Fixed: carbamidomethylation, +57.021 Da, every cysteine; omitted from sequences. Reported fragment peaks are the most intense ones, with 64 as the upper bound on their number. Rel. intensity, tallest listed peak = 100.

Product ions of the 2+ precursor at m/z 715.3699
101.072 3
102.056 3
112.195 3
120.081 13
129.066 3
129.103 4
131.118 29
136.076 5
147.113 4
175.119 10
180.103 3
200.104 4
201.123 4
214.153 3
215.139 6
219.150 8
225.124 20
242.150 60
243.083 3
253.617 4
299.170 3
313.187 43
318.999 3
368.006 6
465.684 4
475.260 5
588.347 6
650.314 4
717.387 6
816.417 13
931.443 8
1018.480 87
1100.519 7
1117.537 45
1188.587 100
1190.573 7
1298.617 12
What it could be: {"LQAVSDTTYYLR": "near certain, 99%"}
Mods: none
Chemical formula: C64H100N16O21
Precursor error: +0.2 ppm
Intensity explained: 77%
Protein: Dynein, axonemal, heavy chain 3, isoform D (Dnah3, Q9VZ77)
Protein positions: 852-863
Taxon: Drosophila melanogaster
Order taken from the database: L1-Q2, D6-T8, Y9-L11
Peak annotations: y1 175.12, y7 931.44, y8 1018.48, y9 1117.54, y10 1188.59, b2 242.15, b3 313.19, b8 816.42, y9-NH3 1100.52, y11-H2O 1298.62, y11-NH3^2 650.31, b2-NH3 225.12, a2 214.15, internal QA 200.10, internal QAV 299.17, Imm-Q 101.07, Imm-Y 136.08

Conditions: Derived from Drosophila melanogaster. Protein cleavage by trypsin. The mass spectrometer was Q Exactive.